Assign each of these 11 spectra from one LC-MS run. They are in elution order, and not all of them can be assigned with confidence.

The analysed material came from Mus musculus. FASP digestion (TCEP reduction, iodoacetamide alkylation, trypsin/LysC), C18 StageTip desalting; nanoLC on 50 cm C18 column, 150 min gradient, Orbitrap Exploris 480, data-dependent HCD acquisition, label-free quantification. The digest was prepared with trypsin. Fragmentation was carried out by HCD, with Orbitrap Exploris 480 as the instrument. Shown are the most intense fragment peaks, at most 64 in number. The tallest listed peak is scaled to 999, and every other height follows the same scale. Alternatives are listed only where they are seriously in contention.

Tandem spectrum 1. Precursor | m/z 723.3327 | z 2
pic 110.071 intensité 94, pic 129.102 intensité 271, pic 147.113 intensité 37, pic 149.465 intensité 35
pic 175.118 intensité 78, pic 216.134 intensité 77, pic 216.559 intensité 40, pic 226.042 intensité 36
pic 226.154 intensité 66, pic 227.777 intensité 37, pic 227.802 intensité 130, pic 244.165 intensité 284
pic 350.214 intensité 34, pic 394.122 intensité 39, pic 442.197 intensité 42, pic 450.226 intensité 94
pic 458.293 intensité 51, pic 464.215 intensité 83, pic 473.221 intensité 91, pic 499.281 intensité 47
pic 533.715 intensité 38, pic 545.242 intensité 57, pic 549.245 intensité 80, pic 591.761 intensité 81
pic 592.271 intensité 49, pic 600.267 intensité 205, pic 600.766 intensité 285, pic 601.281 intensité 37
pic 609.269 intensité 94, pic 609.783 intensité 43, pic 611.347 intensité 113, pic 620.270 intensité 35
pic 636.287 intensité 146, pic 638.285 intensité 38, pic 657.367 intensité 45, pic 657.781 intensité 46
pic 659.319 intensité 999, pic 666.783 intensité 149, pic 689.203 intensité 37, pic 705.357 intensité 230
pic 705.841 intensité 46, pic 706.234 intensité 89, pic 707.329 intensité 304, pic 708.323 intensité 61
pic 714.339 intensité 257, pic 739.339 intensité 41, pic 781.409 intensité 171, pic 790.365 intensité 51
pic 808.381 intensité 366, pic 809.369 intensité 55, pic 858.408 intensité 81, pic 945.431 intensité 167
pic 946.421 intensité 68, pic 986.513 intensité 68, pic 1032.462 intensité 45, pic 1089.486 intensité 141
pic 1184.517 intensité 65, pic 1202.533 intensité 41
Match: IDQGSHTAGESSTR
Match probability: 99%
Monoisotopic mass: 1444.6542 Da
Error: -2.4 ppm
Matched intensity: 44%
Bonds covered: 10 of 13
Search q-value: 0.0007
Residues the ladder does not order: G9-E10, S11-T13
Explained peaks: 808.381 (y8), 707.329 (y7), 600.766 (y12-NH3++), 714.339 (precursor-H2O++), 600.267 (y12-H2O++), 945.431 (y9), 666.783 (y13++), 636.287 (y6), 1089.486 (y11), 110.071 (H immonium), 450.226 (y4), 609.269 (y12++), 473.221 (y9++), 464.215 (y9-H2O++), 175.118 (y1), 545.242 (y11++), 790.365 (y8-H2O), 657.781 (y13-H2O++), 1032.462 (y10), 739.339 (b7), 533.715 (b11-NH3++), 638.285 (b6), 620.270 (b6-H2O)

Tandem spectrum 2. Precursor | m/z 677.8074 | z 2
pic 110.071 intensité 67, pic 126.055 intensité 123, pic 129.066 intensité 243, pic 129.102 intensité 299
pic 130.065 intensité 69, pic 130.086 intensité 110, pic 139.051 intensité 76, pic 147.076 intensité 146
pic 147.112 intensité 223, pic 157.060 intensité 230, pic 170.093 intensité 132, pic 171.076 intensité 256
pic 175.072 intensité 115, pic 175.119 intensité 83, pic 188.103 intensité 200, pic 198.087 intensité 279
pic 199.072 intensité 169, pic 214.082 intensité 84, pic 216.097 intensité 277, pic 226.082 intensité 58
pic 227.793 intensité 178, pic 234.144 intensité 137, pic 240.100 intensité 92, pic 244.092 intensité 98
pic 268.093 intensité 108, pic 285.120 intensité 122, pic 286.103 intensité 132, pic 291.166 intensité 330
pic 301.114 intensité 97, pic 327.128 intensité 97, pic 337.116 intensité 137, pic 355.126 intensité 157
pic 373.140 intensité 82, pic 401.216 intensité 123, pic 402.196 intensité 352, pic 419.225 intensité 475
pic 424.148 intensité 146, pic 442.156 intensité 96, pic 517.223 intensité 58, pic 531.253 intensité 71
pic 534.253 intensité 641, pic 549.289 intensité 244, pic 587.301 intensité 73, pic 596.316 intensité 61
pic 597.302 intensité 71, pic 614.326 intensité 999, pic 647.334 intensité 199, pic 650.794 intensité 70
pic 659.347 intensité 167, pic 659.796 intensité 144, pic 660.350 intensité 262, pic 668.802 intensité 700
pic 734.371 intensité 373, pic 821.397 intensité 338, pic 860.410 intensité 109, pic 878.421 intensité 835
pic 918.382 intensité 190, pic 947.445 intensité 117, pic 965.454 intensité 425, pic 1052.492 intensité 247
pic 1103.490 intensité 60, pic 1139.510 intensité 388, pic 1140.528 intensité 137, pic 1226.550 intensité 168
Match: QSSSSGSSIDQGSK
Match probability: 99%
Monoisotopic mass: 1353.6008 Da
Error: -0.4 ppm
Matched intensity: 66%
Bonds covered: 13 of 13
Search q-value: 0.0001
Residues the ladder does not order: none
Explained peaks: 878.421 (y9), 668.802 (precursor-H2O++), 534.253 (y5), 419.225 (y4), 965.454 (y10), 1139.510 (y12), 734.371 (y7), 402.196 (y4-NH3), 821.397 (y8), 291.166 (y3), 129.102 (y1-H2O), 198.087 (b2-H2O), 216.097 (b2), 1052.492 (y11), 157.060 (int(SS-H2O)), 147.112 (y1), 188.103 (a2), 647.334 (y6), 918.382 (b10-H2O), 199.072 (b2-NH3), 1226.550 (y13), 147.076 (int(SS-CO)), 234.144 (y2), 286.103 (b3-NH3), 401.216 (y4-H2O), 285.120 (b3-H2O), 947.445 (y10-H2O), 175.072 (int(SS)), 130.086 (y1-NH3), 860.410 (y9-H2O), 244.092 (int(DQ)), 301.114 (int(DQG)), 373.140 (b4-NH3), 517.223 (y5-NH3)

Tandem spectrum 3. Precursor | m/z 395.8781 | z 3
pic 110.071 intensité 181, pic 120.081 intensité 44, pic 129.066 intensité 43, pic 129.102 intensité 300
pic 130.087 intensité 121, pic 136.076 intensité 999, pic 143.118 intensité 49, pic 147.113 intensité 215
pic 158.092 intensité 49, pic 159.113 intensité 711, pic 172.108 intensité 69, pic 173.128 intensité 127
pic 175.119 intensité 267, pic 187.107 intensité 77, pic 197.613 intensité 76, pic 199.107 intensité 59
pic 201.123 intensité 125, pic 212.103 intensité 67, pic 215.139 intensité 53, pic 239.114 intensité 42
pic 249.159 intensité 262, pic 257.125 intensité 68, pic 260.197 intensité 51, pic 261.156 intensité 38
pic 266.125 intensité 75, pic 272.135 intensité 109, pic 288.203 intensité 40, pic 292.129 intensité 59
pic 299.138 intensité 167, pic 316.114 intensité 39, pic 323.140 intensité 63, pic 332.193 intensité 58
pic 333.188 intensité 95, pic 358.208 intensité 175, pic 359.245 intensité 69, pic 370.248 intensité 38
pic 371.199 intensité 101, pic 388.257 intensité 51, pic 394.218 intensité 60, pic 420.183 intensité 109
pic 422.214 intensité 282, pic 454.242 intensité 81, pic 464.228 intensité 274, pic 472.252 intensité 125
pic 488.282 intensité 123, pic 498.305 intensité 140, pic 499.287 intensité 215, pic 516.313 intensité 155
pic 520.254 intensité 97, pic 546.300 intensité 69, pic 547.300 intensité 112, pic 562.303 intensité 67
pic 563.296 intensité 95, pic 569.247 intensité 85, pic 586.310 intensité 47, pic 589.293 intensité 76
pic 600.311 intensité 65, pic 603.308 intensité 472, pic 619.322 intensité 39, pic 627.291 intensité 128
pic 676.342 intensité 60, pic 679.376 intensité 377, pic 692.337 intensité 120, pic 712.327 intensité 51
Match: RDVTQLDPNK
Match probability: 90%
Monoisotopic mass: 1184.6149 Da
Error: -2.1 ppm
Matched intensity: 16%
Bonds covered: 7 of 9
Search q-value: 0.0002
Residues the ladder does not order: R1-D2, L6-D7
Explained peaks: 129.102 (y1-H2O), 147.113 (y1), 358.208 (y3), 472.252 (b4), 130.087 (y1-NH3), 272.135 (b2), 371.199 (b3), 520.254 (b9++), 454.242 (b4-H2O), 600.311 (b5), 261.156 (y2)

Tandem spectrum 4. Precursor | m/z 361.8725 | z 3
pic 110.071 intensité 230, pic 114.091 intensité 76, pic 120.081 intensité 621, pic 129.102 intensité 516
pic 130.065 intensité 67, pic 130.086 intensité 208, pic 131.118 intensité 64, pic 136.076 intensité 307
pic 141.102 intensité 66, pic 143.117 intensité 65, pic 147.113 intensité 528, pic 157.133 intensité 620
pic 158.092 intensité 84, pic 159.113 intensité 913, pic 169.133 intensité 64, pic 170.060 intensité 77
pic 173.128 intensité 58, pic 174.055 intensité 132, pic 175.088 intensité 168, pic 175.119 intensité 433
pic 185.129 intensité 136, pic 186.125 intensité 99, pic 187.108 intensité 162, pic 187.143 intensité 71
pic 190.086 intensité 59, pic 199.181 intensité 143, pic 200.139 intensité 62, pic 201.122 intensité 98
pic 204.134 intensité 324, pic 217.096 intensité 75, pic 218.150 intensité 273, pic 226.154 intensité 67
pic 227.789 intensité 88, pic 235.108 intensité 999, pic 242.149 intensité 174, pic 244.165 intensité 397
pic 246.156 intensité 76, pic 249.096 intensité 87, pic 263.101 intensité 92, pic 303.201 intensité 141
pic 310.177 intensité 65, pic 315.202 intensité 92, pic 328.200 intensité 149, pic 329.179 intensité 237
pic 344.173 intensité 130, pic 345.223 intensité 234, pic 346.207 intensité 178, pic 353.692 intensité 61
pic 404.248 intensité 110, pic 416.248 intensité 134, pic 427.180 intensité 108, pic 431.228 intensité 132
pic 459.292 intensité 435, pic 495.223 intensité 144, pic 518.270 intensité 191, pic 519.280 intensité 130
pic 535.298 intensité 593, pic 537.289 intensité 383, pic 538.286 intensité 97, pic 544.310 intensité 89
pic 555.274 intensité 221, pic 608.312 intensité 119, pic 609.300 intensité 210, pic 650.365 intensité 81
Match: KPDVDITAPK
Match probability: 90%
Monoisotopic mass: 1082.5972 Da
Error: -1.4 ppm
Matched intensity: 16%
Bonds covered: 6 of 9
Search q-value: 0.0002
Residues the ladder does not order: K1-P2, D3-D5
Explained peaks: 147.113 (y1), 129.102 (y1-H2O), 244.165 (y2), 555.274 (b5), 130.086 (y1-NH3), 416.248 (y4), 315.202 (y3), 226.154 (b2)

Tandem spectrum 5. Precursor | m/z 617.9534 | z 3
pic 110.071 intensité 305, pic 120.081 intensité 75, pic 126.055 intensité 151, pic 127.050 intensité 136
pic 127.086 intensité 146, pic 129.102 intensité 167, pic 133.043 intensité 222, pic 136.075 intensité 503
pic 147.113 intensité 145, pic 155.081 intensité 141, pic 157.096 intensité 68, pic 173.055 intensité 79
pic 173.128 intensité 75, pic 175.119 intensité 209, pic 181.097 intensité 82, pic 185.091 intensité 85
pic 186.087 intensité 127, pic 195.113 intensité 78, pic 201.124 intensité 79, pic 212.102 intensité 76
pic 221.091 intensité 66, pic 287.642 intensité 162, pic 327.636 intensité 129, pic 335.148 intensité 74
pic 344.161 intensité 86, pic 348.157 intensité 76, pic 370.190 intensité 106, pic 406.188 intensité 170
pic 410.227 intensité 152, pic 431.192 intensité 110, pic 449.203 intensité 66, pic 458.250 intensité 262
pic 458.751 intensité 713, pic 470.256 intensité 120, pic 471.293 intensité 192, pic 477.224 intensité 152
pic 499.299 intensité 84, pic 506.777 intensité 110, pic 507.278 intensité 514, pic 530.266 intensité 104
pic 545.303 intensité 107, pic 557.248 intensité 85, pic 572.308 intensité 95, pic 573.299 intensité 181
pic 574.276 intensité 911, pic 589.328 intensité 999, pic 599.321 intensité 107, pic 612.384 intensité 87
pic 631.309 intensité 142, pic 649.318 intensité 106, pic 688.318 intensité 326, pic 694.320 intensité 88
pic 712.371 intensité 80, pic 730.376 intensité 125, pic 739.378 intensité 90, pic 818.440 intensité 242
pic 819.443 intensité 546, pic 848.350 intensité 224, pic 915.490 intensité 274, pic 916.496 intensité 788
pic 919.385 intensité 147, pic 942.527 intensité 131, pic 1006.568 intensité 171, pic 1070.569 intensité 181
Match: SPYTVTVGQAC(cam)NPAAC(cam)R
Match probability: 99%
Monoisotopic mass: 1850.8404 Da
Error: -1.1 ppm
Matched intensity: 32%
Bonds covered: 12 of 16
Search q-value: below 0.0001
Residues the ladder does not order: S1-P2, V5-T6, V7-Q9
Explained peaks: 574.276 (y5), 136.075 (Y immonium), 688.318 (y6), 848.350 (y7), 133.043 (C(cam) immonium), 175.119 (y1), 406.188 (y3), 287.642 (y5++), 477.224 (y4), 919.385 (y8), 631.309 (b6-H2O), 730.376 (b7-H2O), 431.192 (b4-H2O), 649.318 (b6), 530.266 (b5-H2O), 557.248 (y5-NH3), 185.091 (b2), 348.157 (b3), 335.148 (y2), 157.096 (a2), 449.203 (b4)

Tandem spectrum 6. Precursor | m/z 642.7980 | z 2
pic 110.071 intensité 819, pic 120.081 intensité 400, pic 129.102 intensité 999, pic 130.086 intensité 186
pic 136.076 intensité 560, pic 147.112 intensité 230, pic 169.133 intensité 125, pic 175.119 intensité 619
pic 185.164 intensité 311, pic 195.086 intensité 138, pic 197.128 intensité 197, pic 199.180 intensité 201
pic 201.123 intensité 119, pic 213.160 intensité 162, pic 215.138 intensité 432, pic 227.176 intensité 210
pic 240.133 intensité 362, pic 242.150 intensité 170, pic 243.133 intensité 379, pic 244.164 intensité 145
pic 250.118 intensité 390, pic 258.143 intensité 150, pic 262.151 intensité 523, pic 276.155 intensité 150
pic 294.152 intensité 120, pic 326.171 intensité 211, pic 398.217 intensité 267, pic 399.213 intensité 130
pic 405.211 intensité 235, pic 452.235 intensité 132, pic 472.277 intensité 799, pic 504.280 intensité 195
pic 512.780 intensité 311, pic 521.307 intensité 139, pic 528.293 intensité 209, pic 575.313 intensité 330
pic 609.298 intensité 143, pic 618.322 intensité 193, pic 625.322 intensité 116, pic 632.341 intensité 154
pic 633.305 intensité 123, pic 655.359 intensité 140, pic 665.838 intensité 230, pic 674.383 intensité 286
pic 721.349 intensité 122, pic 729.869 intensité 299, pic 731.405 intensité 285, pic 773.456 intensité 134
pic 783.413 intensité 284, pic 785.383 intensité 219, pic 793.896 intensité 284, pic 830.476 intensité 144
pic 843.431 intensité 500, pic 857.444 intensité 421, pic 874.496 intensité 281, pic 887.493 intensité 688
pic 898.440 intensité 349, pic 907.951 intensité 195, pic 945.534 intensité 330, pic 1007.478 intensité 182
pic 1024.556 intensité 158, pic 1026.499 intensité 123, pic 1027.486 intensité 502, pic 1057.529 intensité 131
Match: NYGENADFGLGK
Match probability: 80%
Explained peaks: 129.102 (y1-H2O), 136.076 (Y immonium), 120.081 (F immonium), 250.118 (a2), 147.112 (y1), 504.280 (y5-NH3), 618.322 (y6-H2O), 130.086 (y1-NH3), 1007.478 (y10), 521.307 (y5)
Apparently also in the isolation window: VLQATVVAVGSGGK, charge 2, m/z 643.37; its peaks: 213.160 (b2), 405.211 (y5), 575.313 (y7), 674.383 (y8), 773.456 (y9), 874.496 (y10), 945.534 (y11)

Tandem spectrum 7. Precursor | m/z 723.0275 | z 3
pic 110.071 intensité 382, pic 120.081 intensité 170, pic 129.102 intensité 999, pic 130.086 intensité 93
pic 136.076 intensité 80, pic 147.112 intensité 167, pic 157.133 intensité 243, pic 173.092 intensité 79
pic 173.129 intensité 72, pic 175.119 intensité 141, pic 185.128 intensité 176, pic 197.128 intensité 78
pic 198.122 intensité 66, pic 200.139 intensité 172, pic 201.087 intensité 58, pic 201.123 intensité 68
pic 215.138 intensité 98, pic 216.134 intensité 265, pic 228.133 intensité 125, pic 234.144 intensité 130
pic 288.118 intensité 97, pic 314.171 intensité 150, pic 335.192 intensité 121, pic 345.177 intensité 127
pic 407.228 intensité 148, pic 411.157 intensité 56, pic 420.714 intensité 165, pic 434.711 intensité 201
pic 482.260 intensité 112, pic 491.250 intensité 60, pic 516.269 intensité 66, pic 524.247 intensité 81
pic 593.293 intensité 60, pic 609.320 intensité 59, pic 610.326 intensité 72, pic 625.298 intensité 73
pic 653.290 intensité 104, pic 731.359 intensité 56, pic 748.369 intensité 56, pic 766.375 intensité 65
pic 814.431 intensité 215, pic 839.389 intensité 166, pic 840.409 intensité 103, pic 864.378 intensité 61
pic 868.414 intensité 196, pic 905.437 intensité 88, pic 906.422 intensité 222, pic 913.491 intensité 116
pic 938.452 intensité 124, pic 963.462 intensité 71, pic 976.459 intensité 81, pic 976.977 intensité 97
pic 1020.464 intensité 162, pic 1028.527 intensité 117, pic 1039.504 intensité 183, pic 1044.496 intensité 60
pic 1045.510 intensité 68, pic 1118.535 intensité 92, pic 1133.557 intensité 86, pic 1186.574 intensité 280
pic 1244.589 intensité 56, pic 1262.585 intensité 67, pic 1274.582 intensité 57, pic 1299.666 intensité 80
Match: SKEIESGHIFTVNDQFTSK
Match probability: 99%
Monoisotopic mass: 2166.0593 Da
Error: +0.6 ppm
Matched intensity: 49%
Bonds covered: 12 of 18
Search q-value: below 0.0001
Residues the ladder does not order: S1-K2, I4-G7, N13-Q15
Explained peaks: 129.102 (y1-H2O), 110.071 (H immonium), 1186.574 (y10), 216.134 (b2), 434.711 (b8++), 868.414 (b8), 1039.504 (y9), 120.081 (F immonium), 147.112 (y1), 839.389 (y7), 234.144 (y2), 345.177 (b3), 938.452 (y8), 335.192 (y3), 482.260 (y4), 130.086 (y1-NH3), 1299.666 (y11), 173.092 (b3++), 198.122 (b2-H2O), 491.250 (b9++), 593.293 (y5-NH3), 731.359 (b7)

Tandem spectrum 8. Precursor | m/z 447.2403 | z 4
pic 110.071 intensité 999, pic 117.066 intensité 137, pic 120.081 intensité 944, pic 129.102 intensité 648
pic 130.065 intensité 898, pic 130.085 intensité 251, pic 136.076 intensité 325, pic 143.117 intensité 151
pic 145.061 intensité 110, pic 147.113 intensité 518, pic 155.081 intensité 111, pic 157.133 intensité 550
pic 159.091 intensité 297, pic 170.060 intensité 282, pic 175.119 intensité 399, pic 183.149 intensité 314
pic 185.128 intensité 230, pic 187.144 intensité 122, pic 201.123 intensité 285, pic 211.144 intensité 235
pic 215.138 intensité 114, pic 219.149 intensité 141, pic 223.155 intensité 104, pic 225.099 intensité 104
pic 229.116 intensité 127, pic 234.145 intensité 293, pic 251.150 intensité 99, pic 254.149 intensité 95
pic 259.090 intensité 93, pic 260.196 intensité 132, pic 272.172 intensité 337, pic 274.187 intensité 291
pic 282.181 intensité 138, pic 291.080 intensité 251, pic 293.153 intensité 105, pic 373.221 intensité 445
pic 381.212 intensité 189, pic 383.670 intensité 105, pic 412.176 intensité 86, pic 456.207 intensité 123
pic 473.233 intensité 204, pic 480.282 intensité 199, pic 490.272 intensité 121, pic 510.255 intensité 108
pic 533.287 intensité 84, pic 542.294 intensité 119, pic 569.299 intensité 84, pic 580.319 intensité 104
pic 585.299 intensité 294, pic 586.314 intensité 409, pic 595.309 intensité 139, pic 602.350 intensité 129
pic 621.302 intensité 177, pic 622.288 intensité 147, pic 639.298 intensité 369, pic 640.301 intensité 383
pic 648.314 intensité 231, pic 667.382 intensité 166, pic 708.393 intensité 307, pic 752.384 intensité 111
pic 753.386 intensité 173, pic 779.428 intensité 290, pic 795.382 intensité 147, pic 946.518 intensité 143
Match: GSPGVVHLVAFHPDPTR
Match probability: 90%
Monoisotopic mass: 1784.9322 Da
Error: -0.1 ppm
Matched intensity: 22%
Bonds covered: 4 of 16
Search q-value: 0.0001
Residues the ladder does not order: G1-S2, P3-H12, P13-D14, P15-T16
Explained peaks: 110.071 (H immonium), 120.081 (F immonium), 373.221 (y3), 175.119 (y1), 585.299 (y5), 117.066 (a2), 145.061 (b2), 293.153 (y5++), 254.149 (int(PGV))

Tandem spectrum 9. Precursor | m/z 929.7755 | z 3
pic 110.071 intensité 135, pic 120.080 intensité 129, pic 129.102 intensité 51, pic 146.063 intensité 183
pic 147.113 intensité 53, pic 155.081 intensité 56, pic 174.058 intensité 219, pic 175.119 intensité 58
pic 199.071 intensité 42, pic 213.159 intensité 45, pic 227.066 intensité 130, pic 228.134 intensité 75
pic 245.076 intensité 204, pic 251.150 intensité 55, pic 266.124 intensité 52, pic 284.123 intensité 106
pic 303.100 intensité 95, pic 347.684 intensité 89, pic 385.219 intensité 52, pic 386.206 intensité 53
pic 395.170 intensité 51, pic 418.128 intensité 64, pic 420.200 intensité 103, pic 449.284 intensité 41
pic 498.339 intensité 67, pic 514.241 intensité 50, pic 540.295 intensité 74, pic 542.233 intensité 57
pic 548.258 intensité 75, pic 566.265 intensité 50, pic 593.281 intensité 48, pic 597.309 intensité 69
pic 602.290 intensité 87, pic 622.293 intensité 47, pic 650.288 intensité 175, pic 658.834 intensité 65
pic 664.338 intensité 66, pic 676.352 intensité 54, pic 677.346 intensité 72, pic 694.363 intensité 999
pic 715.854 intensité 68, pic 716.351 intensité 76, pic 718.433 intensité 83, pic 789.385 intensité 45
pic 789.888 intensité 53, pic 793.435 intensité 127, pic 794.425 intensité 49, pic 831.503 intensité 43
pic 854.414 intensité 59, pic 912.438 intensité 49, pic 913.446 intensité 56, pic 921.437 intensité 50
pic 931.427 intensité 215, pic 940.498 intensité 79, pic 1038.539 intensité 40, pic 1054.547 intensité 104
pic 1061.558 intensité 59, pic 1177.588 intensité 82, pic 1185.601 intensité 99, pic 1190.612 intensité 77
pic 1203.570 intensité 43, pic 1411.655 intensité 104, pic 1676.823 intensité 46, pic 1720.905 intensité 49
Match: (ac)-MEDPGETGAHPLGATNLNFVPGHQQK
Match probability: 90%
Monoisotopic mass: 2786.3082 Da
Error: -1.3 ppm
Matched intensity: 58%
Bonds covered: 10 of 25
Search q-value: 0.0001
Residues the ladder does not order: P4-H10, P11-L17, G22-Q25
Explained peaks: 694.363 (y6), 174.058 (b1), 245.076 (int(ED)), 146.063 (a1), 110.071 (H immonium), 227.066 (int(ED-H2O)), 120.080 (F immonium), 793.435 (y7), 284.123 (int(PGE)), 1054.547 (y9), 420.200 (int(PGHQ)), 1185.601 (y23++), 303.100 (b2), 347.684 (y6++), 940.498 (y8), 228.134 (int(NL)), 548.258 (int(PGHQQ)), 597.309 (y5), 418.128 (b3), 155.081 (int(PG)), 386.206 (y3-NH3), 147.113 (y1), 266.124 (int(HQ)), 385.219 (y3-H2O), 129.102 (y1-H2O), 1720.905 (y16)

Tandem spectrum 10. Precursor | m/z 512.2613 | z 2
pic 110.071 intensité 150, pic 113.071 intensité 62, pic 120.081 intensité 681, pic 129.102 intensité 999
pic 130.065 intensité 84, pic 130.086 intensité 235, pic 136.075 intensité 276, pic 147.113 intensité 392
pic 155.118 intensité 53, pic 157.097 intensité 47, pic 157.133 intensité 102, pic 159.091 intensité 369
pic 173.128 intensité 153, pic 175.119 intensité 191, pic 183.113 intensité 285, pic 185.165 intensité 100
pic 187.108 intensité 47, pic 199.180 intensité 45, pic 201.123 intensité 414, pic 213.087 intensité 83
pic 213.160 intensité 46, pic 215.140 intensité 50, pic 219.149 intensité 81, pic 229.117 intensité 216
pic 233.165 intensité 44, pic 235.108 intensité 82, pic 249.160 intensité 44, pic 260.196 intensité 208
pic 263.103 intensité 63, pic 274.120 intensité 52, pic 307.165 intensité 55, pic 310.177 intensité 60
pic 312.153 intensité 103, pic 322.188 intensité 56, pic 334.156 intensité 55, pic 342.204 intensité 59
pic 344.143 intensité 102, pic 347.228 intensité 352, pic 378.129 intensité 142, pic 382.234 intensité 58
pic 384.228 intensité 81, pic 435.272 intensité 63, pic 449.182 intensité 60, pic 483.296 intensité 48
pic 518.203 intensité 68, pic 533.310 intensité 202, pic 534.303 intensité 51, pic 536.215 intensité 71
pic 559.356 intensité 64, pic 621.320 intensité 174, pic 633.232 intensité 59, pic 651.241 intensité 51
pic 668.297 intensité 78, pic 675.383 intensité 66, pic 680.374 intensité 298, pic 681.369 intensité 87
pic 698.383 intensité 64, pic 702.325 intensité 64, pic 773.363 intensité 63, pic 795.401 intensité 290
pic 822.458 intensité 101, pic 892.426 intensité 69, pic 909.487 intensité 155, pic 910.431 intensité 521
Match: LDDFWSLK
Match probability: 99%
Monoisotopic mass: 1022.5073 Da
Error: +0.7 ppm
Matched intensity: 62%
Bonds covered: 7 of 7
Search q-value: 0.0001
Residues the ladder does not order: none
Explained peaks: 129.102 (y1-H2O), 120.081 (F immonium), 910.431 (y7), 201.123 (a2), 147.113 (y1), 159.091 (W immonium), 347.228 (y3), 680.374 (y5), 795.401 (y6), 130.086 (y1-NH3), 229.117 (b2), 260.196 (y2), 533.310 (y4), 378.129 (int(DDF)), 344.143 (b3), 235.108 (int(DF-CO)), 536.215 (int(DFWS)), 892.426 (y7-H2O), 263.103 (int(DF)), 449.182 (int(DFW)), 334.156 (int(FW)), 274.120 (int(WS))

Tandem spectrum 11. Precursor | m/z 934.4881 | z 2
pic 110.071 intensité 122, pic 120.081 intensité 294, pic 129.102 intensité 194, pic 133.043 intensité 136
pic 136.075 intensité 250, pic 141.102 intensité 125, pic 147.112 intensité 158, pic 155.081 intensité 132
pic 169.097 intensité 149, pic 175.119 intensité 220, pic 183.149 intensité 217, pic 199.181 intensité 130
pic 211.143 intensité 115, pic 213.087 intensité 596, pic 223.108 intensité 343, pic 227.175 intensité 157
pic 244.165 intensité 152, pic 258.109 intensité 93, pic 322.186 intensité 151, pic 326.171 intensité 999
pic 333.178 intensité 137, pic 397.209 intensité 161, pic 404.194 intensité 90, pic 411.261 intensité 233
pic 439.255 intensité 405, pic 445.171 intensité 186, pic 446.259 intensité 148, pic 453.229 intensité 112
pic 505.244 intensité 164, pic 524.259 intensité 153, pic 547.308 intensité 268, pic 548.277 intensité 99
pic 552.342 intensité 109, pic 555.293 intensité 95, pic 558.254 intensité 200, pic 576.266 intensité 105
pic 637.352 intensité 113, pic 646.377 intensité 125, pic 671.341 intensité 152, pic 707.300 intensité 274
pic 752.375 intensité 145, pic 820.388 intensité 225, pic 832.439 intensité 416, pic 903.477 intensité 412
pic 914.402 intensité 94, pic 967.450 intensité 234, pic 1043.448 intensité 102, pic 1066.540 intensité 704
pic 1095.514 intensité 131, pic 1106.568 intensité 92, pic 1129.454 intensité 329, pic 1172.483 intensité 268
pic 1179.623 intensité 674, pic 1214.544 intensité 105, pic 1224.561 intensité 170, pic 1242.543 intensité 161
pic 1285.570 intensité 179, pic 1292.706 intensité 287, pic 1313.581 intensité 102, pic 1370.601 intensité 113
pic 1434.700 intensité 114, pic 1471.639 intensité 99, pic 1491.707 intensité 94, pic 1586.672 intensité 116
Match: SYPDLIIYAGEVTLGEK
Match probability: 99%
Monoisotopic mass: 1866.9615 Da
Error: +0.1 ppm
Matched intensity: 47%
Bonds covered: 10 of 16
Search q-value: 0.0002
Residues the ladder does not order: S1-L5, G10-E11, G15-E16
Explained peaks: 326.171 (int(PDL)), 1066.540 (y10), 1179.623 (y11), 832.439 (y8), 903.477 (y9), 439.255 (int(PDLI)), 223.108 (a2), 1292.706 (y12), 547.308 (y5), 136.075 (Y immonium), 558.254 (b5-H2O), 129.102 (y1-H2O), 445.171 (b4-H2O), 147.112 (y1), 671.341 (b6-H2O), 446.259 (y4), 333.178 (y3), 646.377 (y6), 552.342 (int(PDLII)), 576.266 (b5), 258.109 (int(AGE))
Apparently also in the isolation window: AIHMALDC(cam)C(cam)GIAGPLEQFISDTC(cam)PK, charge 3, m/z 935.43; its peaks: 244.165 (y2), 322.186 (b3), 404.194 (y3), 453.229 (b4), 505.244 (y4), 637.352 (b6), 707.300 (y6), 752.375 (b7), 820.388 (y7), 967.450 (y8), 1095.514 (y9), 1129.454 (b10), 1224.561 (y10), 1242.543 (b11), 1313.581 (b12), 1370.601 (b13), 1491.707 (y13)